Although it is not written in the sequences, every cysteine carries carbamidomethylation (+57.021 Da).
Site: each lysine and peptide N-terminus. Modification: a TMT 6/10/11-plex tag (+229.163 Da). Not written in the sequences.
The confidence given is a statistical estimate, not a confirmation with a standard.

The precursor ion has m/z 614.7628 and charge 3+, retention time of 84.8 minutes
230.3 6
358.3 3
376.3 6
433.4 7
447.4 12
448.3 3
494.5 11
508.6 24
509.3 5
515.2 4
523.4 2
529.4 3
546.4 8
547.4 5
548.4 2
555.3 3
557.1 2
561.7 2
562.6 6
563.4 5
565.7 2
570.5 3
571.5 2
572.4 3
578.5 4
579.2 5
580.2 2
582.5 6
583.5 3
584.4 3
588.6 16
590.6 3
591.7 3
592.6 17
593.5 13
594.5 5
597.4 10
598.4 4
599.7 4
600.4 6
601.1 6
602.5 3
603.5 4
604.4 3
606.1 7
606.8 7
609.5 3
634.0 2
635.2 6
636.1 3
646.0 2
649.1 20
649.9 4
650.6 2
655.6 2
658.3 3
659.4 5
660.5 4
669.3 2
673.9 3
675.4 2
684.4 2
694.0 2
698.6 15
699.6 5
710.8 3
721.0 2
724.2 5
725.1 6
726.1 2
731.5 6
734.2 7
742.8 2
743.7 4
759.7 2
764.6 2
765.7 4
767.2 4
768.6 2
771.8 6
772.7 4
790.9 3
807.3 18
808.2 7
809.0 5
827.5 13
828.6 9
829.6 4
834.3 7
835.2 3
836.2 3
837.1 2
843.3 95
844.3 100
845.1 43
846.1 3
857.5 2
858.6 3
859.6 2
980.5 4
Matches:
1) AKKPALVAK (prob. 99%)
Molecular formula: C75[13C]16H160N16[15N]4O18
Monoisotopic mass: 1841.2638 Da
Precursor error: +1.5 ppm
Explained intensity: 17%
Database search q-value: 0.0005
Residues the ladder does not order: A1-K3, P4-A5
Peak annotations: 376.3 -> y1, 447.4 -> y2, 448.3 -> y2 isotope, 508.6 -> b3++, 546.4 -> y3, 592.6 -> b5++, 649.1 -> b6++, 659.4 -> y4, 698.6 -> b7++, 827.5 -> y6

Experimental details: Material from Homo sapiens was analysed. Sample conditions: strain: OCI-AML3; material: cells. Enzyme: trypsin. Fragmentation was done with CID. Low-resolution MS/MS; allow 0.5 m/z on fragment masses.